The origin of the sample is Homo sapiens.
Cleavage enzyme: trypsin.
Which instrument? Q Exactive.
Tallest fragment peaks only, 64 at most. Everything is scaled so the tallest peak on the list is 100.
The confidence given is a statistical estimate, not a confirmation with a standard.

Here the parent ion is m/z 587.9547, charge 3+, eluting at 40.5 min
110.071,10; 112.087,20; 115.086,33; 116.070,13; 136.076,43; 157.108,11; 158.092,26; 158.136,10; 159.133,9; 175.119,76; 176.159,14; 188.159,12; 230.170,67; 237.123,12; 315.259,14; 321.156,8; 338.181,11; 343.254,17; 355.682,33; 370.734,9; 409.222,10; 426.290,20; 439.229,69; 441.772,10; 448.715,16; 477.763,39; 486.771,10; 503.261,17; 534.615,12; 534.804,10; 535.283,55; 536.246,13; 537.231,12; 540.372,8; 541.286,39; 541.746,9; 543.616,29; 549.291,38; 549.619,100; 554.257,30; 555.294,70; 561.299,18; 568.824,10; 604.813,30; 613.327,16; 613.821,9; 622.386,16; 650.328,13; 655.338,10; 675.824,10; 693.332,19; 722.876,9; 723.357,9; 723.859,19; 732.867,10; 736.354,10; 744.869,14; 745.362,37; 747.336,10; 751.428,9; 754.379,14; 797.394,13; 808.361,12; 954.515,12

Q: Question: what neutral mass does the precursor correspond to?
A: With 1.00728 as the proton mass, (m/z − 1.00728) × 3 = 1760.842 Da.

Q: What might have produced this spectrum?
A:
1. [TMT6plex]-LT[Phospho]RGEADRDTYR, 0.99

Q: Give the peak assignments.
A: y1 (175.119); parent-H3PO4+++ (555.294); y3 (439.229); tag ion (230.170); imm Y (136.076); b7-H3PO4++ (477.763); y5++ (355.682); y4 (554.257); y1-NH3 (158.092); imm R-NH3 (112.087); b2-H3PO4 (426.290); y5-NH3 (693.332); b1 (343.254); y7++ (448.715); b9-H3PO4++ (613.327); a1 (315.259); y4-H2O (536.246); b7-H3PO4 (954.515); y6-NH3 (808.361); y4-NH3 (537.231); y2 (338.181); y1-H2O (157.108); y9++ (541.746); y2-NH3 (321.156)

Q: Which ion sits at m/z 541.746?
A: m/z 541.746 corresponds to y9++, i.e. the last 9 residues (GEADRDTYR), charge 2+.

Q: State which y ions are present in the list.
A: y1, y2, y3, y4, y5, y7 and y9.

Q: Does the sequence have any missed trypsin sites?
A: 2 missed, following R3 and R8.

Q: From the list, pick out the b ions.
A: b1.